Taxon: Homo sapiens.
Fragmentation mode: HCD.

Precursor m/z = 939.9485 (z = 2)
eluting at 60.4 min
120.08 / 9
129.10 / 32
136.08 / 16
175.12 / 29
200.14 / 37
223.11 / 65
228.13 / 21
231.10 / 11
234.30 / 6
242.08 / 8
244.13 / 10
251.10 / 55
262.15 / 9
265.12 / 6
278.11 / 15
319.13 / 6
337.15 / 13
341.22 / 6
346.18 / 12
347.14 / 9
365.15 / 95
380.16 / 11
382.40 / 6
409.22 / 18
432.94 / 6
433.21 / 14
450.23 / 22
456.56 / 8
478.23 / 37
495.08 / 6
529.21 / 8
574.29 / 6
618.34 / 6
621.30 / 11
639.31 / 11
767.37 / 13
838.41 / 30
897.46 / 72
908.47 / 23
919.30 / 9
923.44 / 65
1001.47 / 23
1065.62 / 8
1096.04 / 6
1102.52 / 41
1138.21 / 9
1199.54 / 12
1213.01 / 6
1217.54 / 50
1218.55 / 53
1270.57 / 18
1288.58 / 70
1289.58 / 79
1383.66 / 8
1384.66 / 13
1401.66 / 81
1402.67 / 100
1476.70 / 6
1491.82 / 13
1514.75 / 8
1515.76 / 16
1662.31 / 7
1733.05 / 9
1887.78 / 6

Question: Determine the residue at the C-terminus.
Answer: That is arginine (R).

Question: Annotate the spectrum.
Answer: 120.08 Imm-F; 136.08 Imm-Y; 175.12 y1; 200.14 internal NI-CO; 223.11 a2; 228.13 internal NI; 231.10 internal TE; 251.10 b2; 262.15 y2; 265.12 internal TY; 278.11 internal YN; 337.15 a3; 341.22 internal NIL; 347.14 b3-H2O; 365.15 b3; 409.22 y3; 450.23 a4; 478.23 b4; 574.29 b5-NH3; 621.30 y5-H2O; 639.31 y5; 767.37 y6; 838.41 y7; 1001.47 y8; 1102.52 y9; 1199.54 y10-H2O; 1217.54 y10; 1218.55 y10 13C; 1270.57 y11-H2O; 1288.58 y11; 1289.58 y11 13C; 1383.66 y12-H2O; 1384.66 y12-H2O 13C; 1401.66 y12; 1402.67 y12 13C; 1514.75 y13

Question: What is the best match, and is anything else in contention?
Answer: SYNILADTYAQTEFSR, probability 99%

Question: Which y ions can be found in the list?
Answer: y1, y2, y3, y5, y6, y7, y8, y9, y10, y11, y12 and y13.

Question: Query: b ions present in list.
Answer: b2, b3 and b4.

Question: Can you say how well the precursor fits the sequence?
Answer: Error +1.5 ppm vs. calculated m/z 939.9471.